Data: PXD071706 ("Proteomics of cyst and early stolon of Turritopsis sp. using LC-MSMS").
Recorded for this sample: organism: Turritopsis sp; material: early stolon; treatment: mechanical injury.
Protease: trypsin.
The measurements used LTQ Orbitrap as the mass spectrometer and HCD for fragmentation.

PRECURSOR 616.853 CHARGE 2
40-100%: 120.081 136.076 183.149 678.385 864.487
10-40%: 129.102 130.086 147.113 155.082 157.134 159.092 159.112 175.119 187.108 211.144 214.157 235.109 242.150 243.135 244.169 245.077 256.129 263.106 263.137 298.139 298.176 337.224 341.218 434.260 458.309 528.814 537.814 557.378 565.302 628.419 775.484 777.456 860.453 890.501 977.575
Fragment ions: {"147.113": "y1", "434.260": "y4", "565.302": "y5", "678.385": "y6", "777.456": "y7", "864.487": "y8", "977.575": "y9", "537.814": "y10++", "256.129": "b3", "129.102": "y1-H2O", "130.086": "y1-NH3", "528.814": "y10-H2O++", "298.176": "int. PLS"}
Candidates:
* TGPLSVLMTSVK	0.99
Mods: none
Monoisotopic mass: 1231.6846 Da
Observed mass: 1231.691 Da
Residues whose order the peaks leave open: T1-G2, T9-V11